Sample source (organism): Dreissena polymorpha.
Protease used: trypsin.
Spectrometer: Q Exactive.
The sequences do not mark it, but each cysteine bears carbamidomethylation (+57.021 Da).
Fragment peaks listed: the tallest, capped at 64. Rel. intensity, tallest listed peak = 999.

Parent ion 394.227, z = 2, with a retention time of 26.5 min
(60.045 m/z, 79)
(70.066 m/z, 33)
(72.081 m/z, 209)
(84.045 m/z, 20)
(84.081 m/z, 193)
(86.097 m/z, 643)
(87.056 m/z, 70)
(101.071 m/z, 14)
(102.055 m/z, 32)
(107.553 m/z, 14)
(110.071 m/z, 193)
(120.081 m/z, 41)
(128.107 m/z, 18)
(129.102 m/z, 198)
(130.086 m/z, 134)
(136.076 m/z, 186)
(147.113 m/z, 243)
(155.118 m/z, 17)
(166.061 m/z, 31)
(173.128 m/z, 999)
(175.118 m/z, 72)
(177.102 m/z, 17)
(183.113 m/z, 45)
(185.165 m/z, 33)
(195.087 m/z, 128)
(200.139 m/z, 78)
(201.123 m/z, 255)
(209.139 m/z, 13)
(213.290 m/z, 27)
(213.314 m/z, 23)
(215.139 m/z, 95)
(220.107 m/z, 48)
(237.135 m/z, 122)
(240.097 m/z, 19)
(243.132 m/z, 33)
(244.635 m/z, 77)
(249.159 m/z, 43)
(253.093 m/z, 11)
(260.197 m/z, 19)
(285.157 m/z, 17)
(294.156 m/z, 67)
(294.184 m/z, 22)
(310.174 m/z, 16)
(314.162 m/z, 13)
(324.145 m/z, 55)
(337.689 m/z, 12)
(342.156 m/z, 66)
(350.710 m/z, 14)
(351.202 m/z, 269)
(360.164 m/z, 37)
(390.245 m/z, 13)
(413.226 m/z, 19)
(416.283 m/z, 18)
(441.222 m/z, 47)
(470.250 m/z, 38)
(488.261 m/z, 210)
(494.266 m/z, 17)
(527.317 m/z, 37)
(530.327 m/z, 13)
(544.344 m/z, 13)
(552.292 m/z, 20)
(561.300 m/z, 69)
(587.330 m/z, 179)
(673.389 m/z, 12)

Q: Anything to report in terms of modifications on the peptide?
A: The answer is no.

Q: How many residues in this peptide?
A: Residue count: 7.

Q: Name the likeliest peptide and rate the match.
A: SLVHGFK, probability 99%

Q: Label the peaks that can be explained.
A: 147.113 = y1, 294.184 = y2, 351.202 = y3, 488.261 = y4, 244.635 = y4^2, 587.330 = y5, 350.710 = y6^2, 201.123 = b2, 494.266 = b5, 129.102 = y1-H2O, 130.086 = y1-NH3, 470.250 = y4-H2O, 183.113 = b2-H2O, 60.045 = a1, 173.128 = a2, 195.087 = internal HG, 209.139 = internal VH-CO, 237.135 = internal VH, 294.156 = internal VHG, 342.156 = internal HGF, 441.222 = internal VHGF, 72.081 = immonium V, 84.081 = immonium K-NH3, 86.097 = immonium L/I, 110.071 = immonium H, 120.081 = immonium F